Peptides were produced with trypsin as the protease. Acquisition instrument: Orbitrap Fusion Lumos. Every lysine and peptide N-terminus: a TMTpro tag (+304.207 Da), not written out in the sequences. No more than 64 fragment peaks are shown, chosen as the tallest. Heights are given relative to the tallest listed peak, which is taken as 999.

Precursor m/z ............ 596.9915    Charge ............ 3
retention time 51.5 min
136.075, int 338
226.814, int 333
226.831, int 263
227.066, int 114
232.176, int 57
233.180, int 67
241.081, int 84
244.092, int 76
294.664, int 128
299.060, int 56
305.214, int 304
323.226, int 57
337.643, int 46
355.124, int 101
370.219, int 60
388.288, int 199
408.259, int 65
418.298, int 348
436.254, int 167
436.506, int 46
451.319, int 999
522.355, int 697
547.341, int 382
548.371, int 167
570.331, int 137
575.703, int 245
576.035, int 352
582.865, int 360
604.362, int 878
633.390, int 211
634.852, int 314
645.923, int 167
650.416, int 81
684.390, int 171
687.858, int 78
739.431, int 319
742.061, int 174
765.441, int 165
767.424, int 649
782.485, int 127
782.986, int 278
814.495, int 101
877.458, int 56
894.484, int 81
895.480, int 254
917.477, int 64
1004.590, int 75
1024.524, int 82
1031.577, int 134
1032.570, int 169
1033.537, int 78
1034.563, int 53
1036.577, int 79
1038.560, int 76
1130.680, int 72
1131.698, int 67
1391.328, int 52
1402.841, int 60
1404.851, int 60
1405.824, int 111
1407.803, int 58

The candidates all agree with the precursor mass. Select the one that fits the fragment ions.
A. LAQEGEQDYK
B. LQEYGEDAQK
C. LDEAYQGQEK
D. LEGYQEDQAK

Final answer: D, LEGYQEDQAK. Per candidate, the matched b and y ions number 2 for A, 7 for B, 4 for C and 11 for D.

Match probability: 99%
Annotated peaks: {"imm(Y)": 136.075, "int DQ": 244.092, "whole tag": 305.214, "b1": 418.298, "y1": 451.319, "y2": 522.355, "b2": 547.341, "b3": 604.362, "y3-NH3": 633.390, "y3": 650.416, "a4": 739.431, "y4": 765.441, "b4": 767.424, "y5": 894.484, "b5": 895.480, "b6": 1024.524}